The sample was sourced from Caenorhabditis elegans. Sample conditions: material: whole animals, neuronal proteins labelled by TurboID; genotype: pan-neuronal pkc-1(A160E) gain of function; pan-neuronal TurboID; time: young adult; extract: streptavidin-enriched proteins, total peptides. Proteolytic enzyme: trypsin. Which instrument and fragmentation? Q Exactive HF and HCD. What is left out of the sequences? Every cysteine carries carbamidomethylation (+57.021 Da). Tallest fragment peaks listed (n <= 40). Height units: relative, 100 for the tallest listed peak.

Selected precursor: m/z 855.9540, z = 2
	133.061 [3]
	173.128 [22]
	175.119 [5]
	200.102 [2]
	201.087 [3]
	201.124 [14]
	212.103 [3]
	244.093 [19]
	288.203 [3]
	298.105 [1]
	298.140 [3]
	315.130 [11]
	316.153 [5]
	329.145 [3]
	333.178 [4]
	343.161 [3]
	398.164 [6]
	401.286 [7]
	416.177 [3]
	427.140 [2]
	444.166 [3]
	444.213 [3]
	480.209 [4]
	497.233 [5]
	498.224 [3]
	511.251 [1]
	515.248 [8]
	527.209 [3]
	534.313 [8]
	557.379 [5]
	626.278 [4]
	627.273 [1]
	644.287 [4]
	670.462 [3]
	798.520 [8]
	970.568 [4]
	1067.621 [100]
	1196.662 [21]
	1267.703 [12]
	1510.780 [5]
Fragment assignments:
mz,ion
175.12,y1
288.20,y2
401.29,y3
557.38,y5
670.46,y6
798.52,y7
970.57,y9
1067.62,y10
534.31,y10^2
1196.66,y11
1267.70,y12
1510.78,y14
201.12,b2
316.15,b3
444.21,b4
515.25,b5
644.29,b6
298.14,b3-H2O
497.23,b5-H2O
498.22,b5-NH3
626.28,b6-H2O
627.27,b6-NH3
173.13,a2
200.10,QA internal
201.09,AE internal
244.09,DQ internal
315.13,DQA internal
329.15,QAE internal
343.16,VDQ internal
398.16,PGDQ internal
511.25,PGDQL internal
What it could be:
  TVDQAEPGDQLGVLLR - confident, 99%
Modified residues: none | Theoretical neutral mass: 1709.8948 Da | Error: -0.8 ppm | Bonds covered: 12 of 15 | Precursor neutral mass: 1709.893 Da